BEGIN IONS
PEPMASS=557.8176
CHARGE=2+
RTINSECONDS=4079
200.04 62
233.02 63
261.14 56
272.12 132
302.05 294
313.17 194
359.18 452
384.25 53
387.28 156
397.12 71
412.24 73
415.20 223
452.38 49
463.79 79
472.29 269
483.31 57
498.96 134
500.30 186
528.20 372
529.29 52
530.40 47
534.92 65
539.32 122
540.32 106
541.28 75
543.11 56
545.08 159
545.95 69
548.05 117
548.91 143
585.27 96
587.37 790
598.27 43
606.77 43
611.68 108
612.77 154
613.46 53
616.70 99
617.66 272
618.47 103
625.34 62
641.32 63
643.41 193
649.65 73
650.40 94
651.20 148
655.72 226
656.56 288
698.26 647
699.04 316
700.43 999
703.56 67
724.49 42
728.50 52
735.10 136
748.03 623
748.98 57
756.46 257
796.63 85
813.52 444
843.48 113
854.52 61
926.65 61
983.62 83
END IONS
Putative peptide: MGLLLDISPR [weak, 45%] or MGLILDLSPR [weak, 45%] or MGLILDISPR [very weak, 10%]
Ions assigned, taking the likeliest candidate: y2 at 272.12, b3 at 302.05, y3 at 359.18, a4 at 387.28, b4 at 415.20, y8²⁺ at 463.79, y4 at 472.29, a5 at 500.30, b5 at 528.20, b5 isotope at 529.29, prec-H2O²⁺ at 548.91, y5 at 587.37, b6-H2O at 625.34, b6 at 643.41, y6 at 700.43, a7 at 728.50, b7 at 756.46, y7 at 813.52, b8 at 843.48, y8 at 926.65, y9 at 983.62

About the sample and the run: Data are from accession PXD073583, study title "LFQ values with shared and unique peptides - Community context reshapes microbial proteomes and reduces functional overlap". Enzyme: trypsin. Ions fragmented via CID. MS2 resolution: low (0.5 m/z tolerance).